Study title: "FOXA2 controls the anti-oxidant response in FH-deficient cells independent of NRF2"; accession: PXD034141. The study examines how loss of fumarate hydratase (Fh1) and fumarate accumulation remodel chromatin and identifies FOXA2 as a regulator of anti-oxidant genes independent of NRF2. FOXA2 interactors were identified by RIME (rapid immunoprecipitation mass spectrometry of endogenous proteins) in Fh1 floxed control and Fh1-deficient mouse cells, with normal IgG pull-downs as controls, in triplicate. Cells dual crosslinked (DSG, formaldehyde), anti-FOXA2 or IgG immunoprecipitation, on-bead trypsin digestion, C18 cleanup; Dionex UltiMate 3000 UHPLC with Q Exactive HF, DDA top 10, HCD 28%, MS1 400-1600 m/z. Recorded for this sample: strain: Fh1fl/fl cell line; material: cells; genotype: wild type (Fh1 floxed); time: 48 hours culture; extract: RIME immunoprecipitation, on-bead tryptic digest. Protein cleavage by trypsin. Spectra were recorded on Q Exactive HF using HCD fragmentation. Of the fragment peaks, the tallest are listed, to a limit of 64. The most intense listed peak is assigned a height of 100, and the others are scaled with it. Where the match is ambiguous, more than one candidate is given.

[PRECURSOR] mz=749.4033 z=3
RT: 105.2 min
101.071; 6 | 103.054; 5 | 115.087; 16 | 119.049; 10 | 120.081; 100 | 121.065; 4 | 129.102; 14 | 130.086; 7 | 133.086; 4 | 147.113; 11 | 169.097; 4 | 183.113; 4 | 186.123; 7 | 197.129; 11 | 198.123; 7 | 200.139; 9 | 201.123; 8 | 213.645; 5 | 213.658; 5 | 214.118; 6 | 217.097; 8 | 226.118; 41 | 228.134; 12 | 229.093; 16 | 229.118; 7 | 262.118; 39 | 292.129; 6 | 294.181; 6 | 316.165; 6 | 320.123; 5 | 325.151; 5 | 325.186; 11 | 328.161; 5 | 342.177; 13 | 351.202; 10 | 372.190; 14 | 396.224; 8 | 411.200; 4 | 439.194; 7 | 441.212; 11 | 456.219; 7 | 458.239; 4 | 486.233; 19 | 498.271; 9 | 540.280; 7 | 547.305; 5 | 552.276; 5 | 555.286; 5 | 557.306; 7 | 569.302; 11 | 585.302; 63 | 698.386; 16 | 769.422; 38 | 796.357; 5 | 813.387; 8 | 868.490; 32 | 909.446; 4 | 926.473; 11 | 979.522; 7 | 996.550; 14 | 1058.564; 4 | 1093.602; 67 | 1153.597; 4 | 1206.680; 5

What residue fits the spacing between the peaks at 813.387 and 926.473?
The gap equals 113.086 and corresponds to leucine or isoleucine (L/I), which has a residue mass of 113.084.

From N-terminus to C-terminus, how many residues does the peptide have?
It contains 20 residues.

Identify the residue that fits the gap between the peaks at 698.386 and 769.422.
Subtraction gives 71.036, which matches the residue mass of alanine (A) (71.037).

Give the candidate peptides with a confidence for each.
- (-17.03)-QIFNVNNLNLPQVALSFGFK (prob. 99%)

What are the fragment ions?
Q immonium at 101.071 | F immonium at 120.081 | y1-H2O at 129.102 | y1-NH3 at 130.086 | y1 at 147.113 | int(LS-H2O) at 183.113 | int(NV-CO) at 186.123 | a2 at 197.129 | int(PQ-CO) at 198.123 | int(NL-CO) at 200.139 | int(LS) at 201.123 | int(NV) at 214.118 | int(PQ) at 226.118 | int(NL) at 228.134 | int(NN) at 229.093 | int(FN) at 262.118 | int(SFG) at 292.129 | y2 at 294.181 | int(NLP) at 325.186 | int(NVN) at 328.161 | int(NNL) at 342.177 | y3 at 351.202 | b3 at 372.190 | int(PQVA) at 396.224 | int(SFGF) at 439.194 | int(NNLN) at 456.219 | a4 at 458.239 | b4 at 486.233 | y4 at 498.271 | y10++ at 547.305 | a5 at 557.306 | b5 at 585.302 | y6 at 698.386 | y7 at 769.422 | b7-NH3 at 796.357 | b7 at 813.387 | y8 at 868.490 | b8-NH3 at 909.446 | b8 at 926.473 | y9-NH3 at 979.522 | y9 at 996.550 | y10 at 1093.602 | b10 at 1153.597 | y11 at 1206.680